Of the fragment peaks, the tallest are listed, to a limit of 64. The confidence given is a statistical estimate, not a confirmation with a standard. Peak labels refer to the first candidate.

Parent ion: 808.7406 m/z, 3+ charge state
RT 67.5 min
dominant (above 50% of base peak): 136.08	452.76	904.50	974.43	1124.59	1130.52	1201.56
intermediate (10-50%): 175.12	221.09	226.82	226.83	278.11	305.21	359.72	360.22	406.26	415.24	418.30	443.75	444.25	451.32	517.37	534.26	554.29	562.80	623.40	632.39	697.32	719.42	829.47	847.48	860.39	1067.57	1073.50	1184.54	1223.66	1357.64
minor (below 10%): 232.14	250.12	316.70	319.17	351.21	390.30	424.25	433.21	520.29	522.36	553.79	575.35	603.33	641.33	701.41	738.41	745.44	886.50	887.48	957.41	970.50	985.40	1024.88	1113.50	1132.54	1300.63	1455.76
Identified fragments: 175.12 [y1 +R]; 232.14 [y2 +G]; 319.17 [y3 +S]; 433.21 [y4 +N]; 534.26 [y5 +T]; 697.32 [y6 +Y]; 860.39 [y7 +Y]; 974.43 [y8 +N]; 1073.50 [y9 +V]; 1130.52 [y10 +G]; 1201.56 [y11 +A]; 1300.63 [y12 +V]; 1357.64 [y13 +G]; 418.30 [b1 +(+304.21)-L]; 517.37 [b2 +V]; 632.39 [b3 +D]; 719.42 [b4 +S]; 847.48 [b5 +Q]; 904.50 [b6 +G]; 1067.57 [b7 +Y]; 1124.59 [b8 +G]; 1223.66 [b9 +V]; 957.41 [y8-NH3]; 1113.50 [y10-NH3]; 1184.54 [y11-NH3]; 701.41 [b4-H2O]; 829.47 [b5-H2O]; 887.48 [b6-NH3]; 390.30 [a1]; 221.09 [GY internal]; 250.12 [NY-CO internal]; 278.11 [NY internal]; 136.08 [Y immonium]; 305.21 [whole tag]
Leading candidate: (+304.21)-LVDSQGYGVAGVNYYTNSGR [almost certain, 99%]
Calculated mass: 2423.2042 Da; Intensity explained: 71%; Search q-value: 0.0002; Observed mass: 2423.200 Da

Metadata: For digestion, trypsin was used. Data were collected on Orbitrap Fusion Lumos.